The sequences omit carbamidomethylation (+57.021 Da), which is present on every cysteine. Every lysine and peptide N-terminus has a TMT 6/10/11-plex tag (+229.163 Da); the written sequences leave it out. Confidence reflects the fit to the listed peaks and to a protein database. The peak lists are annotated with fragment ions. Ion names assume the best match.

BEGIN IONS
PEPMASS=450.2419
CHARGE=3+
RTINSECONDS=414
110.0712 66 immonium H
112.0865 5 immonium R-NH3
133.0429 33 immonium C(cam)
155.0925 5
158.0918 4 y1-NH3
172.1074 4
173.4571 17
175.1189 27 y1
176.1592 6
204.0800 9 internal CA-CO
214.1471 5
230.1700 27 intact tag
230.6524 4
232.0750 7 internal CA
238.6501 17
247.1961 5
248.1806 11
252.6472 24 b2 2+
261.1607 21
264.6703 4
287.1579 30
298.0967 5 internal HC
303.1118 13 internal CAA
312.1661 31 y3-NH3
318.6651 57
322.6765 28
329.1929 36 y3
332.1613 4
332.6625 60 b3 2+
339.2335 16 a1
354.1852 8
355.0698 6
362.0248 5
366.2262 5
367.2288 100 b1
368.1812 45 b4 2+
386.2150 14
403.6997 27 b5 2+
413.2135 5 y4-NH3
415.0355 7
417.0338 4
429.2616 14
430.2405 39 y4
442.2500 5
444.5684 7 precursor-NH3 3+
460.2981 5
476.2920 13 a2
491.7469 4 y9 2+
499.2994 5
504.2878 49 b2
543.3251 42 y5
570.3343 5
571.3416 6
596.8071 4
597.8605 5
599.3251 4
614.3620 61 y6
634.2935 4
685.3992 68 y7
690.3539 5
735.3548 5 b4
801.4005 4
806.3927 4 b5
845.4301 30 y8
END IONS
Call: HHCAAITPGR
Estimated confidence: 99%
Calculated mass: 1347.7033 Da | Matched intensity: 72% | From protein: Golgi apparatus protein 1 (GLG1, Q92896) | Residues: 1077-1086 | Organism: Homo sapiens | Measured neutral mass: 1347.704 Da | Order taken from the database: P8-G9

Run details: Sample organism: Homo sapiens. Sperm proteins digested with trypsin; label-free LC-MS/MS proteomics and analysis of lysine modifications (trimethyl, butyryl, propionyl, malonyl). Proteolytic enzyme: trypsin. Acquisition: HCD on Orbitrap Fusion.